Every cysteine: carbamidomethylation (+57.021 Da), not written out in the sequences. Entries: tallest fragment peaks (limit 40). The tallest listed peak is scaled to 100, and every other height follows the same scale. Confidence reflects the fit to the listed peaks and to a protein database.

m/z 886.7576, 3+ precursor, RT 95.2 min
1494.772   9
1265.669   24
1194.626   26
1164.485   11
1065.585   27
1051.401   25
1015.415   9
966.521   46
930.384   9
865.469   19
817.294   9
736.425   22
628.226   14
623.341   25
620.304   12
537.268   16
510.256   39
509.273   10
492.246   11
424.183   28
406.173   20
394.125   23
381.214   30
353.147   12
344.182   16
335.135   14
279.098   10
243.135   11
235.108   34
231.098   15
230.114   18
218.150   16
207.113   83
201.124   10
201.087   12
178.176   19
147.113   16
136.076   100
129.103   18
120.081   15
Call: AYYDDPN[-17.0265]GTALTQAEVTELIEYAK (prob. 0.70)
Precursor neutral mass: 2657.251 Da
Assigned peaks: y1-H2O (129.103); imm. Y (136.076); y1 (147.113); internal-AE (201.087); y2-NH3 (201.124); a2 (207.113); y2 (218.150); internal-TQ (230.114); internal-TE (231.098); b2 (235.108); internal-EL (243.135); internal-YD (279.098); internal-TEL (344.182); internal-PN[-17.0265]GT (353.147); y3 (381.214); internal-YDD (394.125); internal-PN[-17.0265]GTA (424.183); y4-H2O (492.246); y4 (510.256); internal-PN[-17.0265]GTAL (537.268); y5 (623.341); b5 (628.226); y6 (736.425); y7 (865.469); y8 (966.521); b10 (1051.401); y9 (1065.585); b11 (1164.485); y10 (1194.626); y11 (1265.669); y13 (1494.772)

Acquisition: Cleaved with trypsin. MS instrument: Orbitrap Fusion Lumos | fragmentation: HCD.